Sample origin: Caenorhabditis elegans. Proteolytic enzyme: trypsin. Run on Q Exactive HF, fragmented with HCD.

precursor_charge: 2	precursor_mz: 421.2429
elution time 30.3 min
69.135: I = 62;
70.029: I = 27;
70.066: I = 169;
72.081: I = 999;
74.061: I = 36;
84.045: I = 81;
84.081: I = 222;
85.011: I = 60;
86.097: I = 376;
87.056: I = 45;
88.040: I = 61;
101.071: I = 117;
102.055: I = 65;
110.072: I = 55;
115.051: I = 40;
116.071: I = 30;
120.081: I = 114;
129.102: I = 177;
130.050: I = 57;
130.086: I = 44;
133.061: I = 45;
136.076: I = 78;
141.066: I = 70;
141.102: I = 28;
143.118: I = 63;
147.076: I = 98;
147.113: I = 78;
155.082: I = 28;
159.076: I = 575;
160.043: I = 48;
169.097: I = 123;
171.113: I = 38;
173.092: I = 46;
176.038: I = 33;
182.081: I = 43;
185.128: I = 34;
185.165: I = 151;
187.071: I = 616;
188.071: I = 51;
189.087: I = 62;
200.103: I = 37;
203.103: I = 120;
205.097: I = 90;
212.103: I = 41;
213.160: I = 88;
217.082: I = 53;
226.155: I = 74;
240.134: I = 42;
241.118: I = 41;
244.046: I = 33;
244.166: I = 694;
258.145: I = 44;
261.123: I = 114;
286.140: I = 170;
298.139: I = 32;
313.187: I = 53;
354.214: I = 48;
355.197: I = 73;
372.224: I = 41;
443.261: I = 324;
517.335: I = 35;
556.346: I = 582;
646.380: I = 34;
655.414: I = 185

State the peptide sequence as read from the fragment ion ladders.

The precursor ion (m/z 421.2429, charge 2+) has a neutral mass of 840.471 Da.

Start at 19.018 (water plus a proton) and follow the y series from the C-terminus:
y1 147.113: +128.095 = K
y2 244.166: +97.053 = P
y3 372.224: +128.058 = Q
y4 443.261: +71.037 = A
y5 556.346: +113.085 = L/I
y6 655.414: +99.068 = V
Step from the last y ion to MH+: 186.06 = perhaps W, or A + D, or E + G (order unknown)

The b-ion series, read from the N-terminus, with a start of 1.007 (one proton):
b 187.071: +186.064 = perhaps W, or A + D, or E + G (order unknown)
b 286.140: +99.069 = V

The steps fix (186.064 Da)VLAQPK, where a mass stands for residues that they leave open. Leu and Ile weigh the same, so both are written L.

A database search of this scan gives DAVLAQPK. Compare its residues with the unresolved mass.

186.064 Da is DA, whose residues add up to 186.064.
Calculated mass 840.471 Da; observed 840.471 Da.

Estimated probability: 99%
Assignments: imm V 72.081; y(2) 244.166; b(2) 187.071; y(5) 556.346; a(2) 159.076; imm L/I 86.097; y(4) 443.261; imm K-NH3 84.081; y(6) 655.414; y(1)-H2O 129.102; b(3) 286.140; imm P 70.066; internal-VL-CO 185.165; imm Q 101.071; internal-VL 213.160; imm Q-NH3 84.045; y(1) 147.113; y(2)-H2O 226.155; y(3)-NH3 355.197; internal-AV-CO 143.118; a(1) 88.040; internal-LAQ 313.187; y(3)-H2O 354.214; y(1)-NH3 130.086; a(3) 258.145; y(3) 372.224; internal-AV 171.113; internal-AQ 200.103; internal-LA 185.128